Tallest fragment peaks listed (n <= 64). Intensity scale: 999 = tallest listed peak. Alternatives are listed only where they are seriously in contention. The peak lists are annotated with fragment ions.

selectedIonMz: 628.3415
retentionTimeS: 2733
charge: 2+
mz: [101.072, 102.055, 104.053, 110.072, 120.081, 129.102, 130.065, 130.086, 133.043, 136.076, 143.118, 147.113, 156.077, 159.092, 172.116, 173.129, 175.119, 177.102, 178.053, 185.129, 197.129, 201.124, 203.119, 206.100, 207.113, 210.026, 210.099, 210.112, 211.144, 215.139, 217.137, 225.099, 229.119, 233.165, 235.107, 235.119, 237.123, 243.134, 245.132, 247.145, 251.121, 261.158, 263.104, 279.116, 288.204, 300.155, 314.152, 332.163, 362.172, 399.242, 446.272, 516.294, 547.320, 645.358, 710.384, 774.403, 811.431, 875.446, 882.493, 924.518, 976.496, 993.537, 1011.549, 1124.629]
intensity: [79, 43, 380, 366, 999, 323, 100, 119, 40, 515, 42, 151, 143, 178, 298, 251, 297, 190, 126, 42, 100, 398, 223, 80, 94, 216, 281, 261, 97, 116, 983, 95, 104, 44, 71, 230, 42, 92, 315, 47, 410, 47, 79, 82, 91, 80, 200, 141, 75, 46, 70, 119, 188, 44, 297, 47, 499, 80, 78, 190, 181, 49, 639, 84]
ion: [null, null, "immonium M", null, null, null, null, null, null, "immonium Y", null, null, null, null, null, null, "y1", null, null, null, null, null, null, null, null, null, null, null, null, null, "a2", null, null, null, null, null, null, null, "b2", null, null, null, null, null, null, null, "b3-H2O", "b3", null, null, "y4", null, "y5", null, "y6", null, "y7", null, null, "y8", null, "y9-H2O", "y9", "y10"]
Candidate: MLSLTYTALSR 0.99
Formula: C55H94N14O17S
Precursor error: +3.4 ppm
Cleavages seen: 8 of 10
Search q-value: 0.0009
Precursor neutral mass: 1254.668 Da
Stretches of unproven order: A8-S10

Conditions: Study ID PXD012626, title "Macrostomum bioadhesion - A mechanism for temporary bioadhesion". The specimen is from Macrostomum lignano. Sample details: strain: DV1; material: tail tissue; extract: deglycosylated. Digest: trypsin. Run on Q Exactive, fragmented with HCD.